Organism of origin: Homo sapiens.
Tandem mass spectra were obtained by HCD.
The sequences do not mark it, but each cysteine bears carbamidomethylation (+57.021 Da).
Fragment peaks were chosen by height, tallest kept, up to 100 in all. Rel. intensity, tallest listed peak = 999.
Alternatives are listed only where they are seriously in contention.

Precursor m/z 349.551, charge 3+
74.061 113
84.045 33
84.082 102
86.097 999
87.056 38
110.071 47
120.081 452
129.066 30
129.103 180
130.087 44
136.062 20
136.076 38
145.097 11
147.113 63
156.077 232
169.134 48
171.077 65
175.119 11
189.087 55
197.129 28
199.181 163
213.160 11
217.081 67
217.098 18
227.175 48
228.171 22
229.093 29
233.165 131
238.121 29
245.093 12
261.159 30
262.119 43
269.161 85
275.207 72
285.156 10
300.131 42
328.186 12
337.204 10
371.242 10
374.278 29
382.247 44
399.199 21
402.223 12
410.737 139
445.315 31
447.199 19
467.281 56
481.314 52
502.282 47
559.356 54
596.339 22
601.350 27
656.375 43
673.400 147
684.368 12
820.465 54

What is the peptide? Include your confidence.
ILFNNAVKK (confidence 99%)

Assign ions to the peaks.
74.061 y1 2+
84.082 imm(K-NH3)
86.097 imm(L/I)
87.056 imm(N)
120.081 imm(F)
129.103 y1-H2O
130.087 y1-NH3
147.113 y1
199.181 a2
227.175 b2
228.171 int VK
229.093 int NN
233.165 int LF-CO
261.159 int LF
262.119 int FN
275.207 y2
285.156 int NAV
300.131 int NNA
337.204 y6 2+
374.278 y3
399.199 int NNAV
402.223 y7-NH3 2+
410.737 y7 2+
445.315 y4
447.199 int FNNA
467.281 y8 2+
559.356 y5
656.375 y6-NH3
673.400 y6
820.465 y7

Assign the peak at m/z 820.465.
The peak at m/z 820.465 is the ion y7, which here means the last 7 residues (FNNAVKK), charge 1+.

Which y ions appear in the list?
y1, y2, y3, y4, y5, y6, y7 and y8.